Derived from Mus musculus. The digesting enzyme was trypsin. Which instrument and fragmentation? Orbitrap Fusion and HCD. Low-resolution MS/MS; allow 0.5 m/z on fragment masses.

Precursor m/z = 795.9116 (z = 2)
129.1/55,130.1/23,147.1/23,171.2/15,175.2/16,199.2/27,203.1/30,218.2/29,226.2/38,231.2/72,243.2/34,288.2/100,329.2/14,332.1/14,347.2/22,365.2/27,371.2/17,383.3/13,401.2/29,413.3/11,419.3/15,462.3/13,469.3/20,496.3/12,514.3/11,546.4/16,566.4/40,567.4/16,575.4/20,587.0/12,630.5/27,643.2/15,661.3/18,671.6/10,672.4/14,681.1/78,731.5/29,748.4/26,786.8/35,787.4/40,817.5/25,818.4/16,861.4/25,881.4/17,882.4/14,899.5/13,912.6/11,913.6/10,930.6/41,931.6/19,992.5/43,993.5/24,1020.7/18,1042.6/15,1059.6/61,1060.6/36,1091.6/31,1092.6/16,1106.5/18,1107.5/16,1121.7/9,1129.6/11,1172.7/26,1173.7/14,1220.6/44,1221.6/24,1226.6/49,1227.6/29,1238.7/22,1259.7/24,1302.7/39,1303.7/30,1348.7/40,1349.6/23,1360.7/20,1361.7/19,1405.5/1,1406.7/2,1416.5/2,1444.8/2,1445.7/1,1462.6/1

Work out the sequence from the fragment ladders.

The precursor's neutral mass is 1589.809 Da, given m/z 795.9116 and charge 2+.

Take water plus a proton (19.018) as the start and read the y series from the C-terminus:
y1 147.1: +128.1 = K/Q
y2 218.2: +71.1 = A
y3 347.2: +129.0 = E
y4 462.3: +115.1 = D
y5 575.4: +113.1 = L/I
y7 817.5: +242.1 = perhaps E + L/I, or K/Q + N (order unknown)
y8 930.6: +113.1 = L/I
y9 1059.6: +129.0 = E
y10 1172.7: +113.1 = L/I
y11 1259.7: +87.0 = S
y12 1360.7: +101.0 = T
What remains between the final y ion and the whole peptide (MH+)? 230.1 = perhaps D + D, or E + T, or M + V (order unknown)

Series: b; read from: N-terminus; start: a proton (1.007):
b2 231.2: +230.2 = perhaps D + D, or E + T, or M + V (order unknown)
b3 332.1: +100.9 = T
b4 419.3: +87.2 = S
b6 661.3: +242.0 = perhaps E + L/I, or K/Q + N (order unknown)
b(n) 1129.6: +468.3 = a gap, not read here
b(n) 1444.8: +315.2 = perhaps E + W (order unknown)
Whole peptide (MH+, less water) minus the last b ion: 128.0 = K/Q

Together the steps give <gap 230.2>TSLEL<gap 242.1>LDEA(K/Q), with each open stretch written as its mass. L stands for leucine or isoleucine, which have the same mass.

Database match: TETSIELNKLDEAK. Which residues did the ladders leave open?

230.2: TE, 230.090 by calculation
242.1: NK, 242.138 by calculation
Total: 1589.815 Da calculated, 1589.809 Da from the precursor.

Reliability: 99%
Fragment matches: 129.1 y1-H2O, 147.1 y1, 203.1 a2, 218.2 y2, 231.2 b2, 329.2 y3-H2O, 332.1 b3, 347.2 y3, 401.2 b4-H2O, 419.3 b4, 462.3 y4, 514.3 b5-H2O, 575.4 y5, 587.0 y10++, 630.5 y11++, 643.2 b6-H2O, 661.3 b6, 681.1 y12++, 786.8 parent-H2O++, 817.5 y7, 818.4 y7 13C, 912.6 y8-H2O, 930.6 y8, 931.6 y8 13C, 1042.6 y9-NH3, 1059.6 y9, 1060.6 y9 13C, 1129.6 b10, 1172.7 y10, 1173.7 y10 13C, 1226.6 b11-H2O, 1259.7 y11, 1360.7 y12, 1361.7 y12 13C, 1444.8 b13, 1445.7 b13 13C